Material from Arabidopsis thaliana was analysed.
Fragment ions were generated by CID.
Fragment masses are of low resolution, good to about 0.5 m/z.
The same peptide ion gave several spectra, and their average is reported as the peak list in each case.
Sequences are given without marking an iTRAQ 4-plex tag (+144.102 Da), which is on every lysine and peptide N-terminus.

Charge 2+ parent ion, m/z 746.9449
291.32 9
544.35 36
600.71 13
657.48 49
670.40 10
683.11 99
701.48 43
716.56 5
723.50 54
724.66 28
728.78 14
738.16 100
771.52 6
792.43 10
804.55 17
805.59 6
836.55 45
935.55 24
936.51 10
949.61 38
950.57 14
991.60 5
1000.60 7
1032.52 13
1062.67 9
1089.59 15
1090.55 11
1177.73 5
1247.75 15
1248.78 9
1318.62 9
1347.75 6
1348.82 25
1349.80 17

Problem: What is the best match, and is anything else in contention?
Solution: TAGGLLLTETTK [almost certain]

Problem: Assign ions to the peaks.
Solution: y1 at 291.32, b5 at 544.35, b6 at 657.48, y5 at 723.50, y5+i at 724.66, parent-18(2+) at 738.16, y6 at 836.55, y7 at 949.61, y7+i at 950.57, b9 at 1000.60, y8 at 1062.67, y11 at 1247.75, y11+i at 1248.78

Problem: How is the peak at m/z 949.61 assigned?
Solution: m/z 949.61 is due to y7, that is, the last 7 residues (LLTETTK), charge 1+.

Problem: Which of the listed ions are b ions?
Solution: b5, b6 and b9.

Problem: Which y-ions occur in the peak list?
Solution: y1, y5, y6, y7, y8 and y11.

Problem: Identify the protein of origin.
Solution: 20 kDa chaperonin, chloroplastic (CPN20, O65282), residues 178 to 189.